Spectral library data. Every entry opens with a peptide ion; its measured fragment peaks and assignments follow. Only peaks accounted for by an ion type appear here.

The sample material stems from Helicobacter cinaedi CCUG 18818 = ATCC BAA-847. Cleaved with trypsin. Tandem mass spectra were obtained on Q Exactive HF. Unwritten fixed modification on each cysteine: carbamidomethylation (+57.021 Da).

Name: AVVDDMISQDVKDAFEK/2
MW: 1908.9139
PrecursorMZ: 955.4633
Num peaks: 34
120.08 123 imm. F
129.10 315 y1-H2O
130.09 153 y1-NH3
143.12 525 a2
147.11 228 y1
171.11 494 b2
215.10 84 internal-VD
258.15 166 y2-H2O
276.15 130 y2
330.13 426 internal-VDD
331.13 80 internal-SQD
362.10 143 internal-DDM
423.22 127 y3
430.19 84 internal-SQDV
462.23 88 internal-KDAF
494.26 223 y4
500.23 252 b5
591.28 125 y5-H2O
609.28 144 y5
631.27 226 b6
737.38 279 y6
744.35 171 b7
763.37 87 y13++
836.45 238 y7
951.47 235 y8
1062.50 113 y9-NH3
1079.55 83 y9
1148.55 78 y10-H2O
1166.57 999 y10
1279.66 291 y11
1410.70 106 y12
1416.68 81 b13
1525.70 118 y13
1640.76 164 y14
Assignment confidence: very high, 99%

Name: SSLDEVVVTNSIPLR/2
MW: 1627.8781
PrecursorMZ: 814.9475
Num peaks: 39
147.08 49 a2
175.07 71 b2
175.12 146 y1
201.12 67 internal-SL
229.12 133 internal-LD
245.08 156 internal-DE
270.14 100 b3-H2O
298.14 44 internal-SLD-H2O
298.21 42 internal-VVV
316.15 64 internal-SLD
344.14 133 internal-DEV
358.16 89 internal-LDE
368.23 139 y3-NH3
385.17 58 b4-H2O
385.26 522 y3
403.18 120 b4
443.22 41 internal-DEVV
445.19 31 internal-SLDE
457.23 65 internal-LDEV
498.34 73 y4
514.21 112 b5-H2O
532.22 112 b5
585.37 79 y5
603.30 46 a6
613.28 116 b6-H2O
631.29 125 b6
682.39 30 y6-NH3
699.42 185 y6
712.36 42 b7-H2O
730.36 73 b7
783.44 31 y7-NH3
800.46 587 y7
882.50 42 y8-NH3
899.53 812 y8
981.57 43 y9-NH3
998.60 999 y9
1097.67 346 y10
1226.71 146 y11
1341.74 144 y12
Assignment confidence: very high, 99%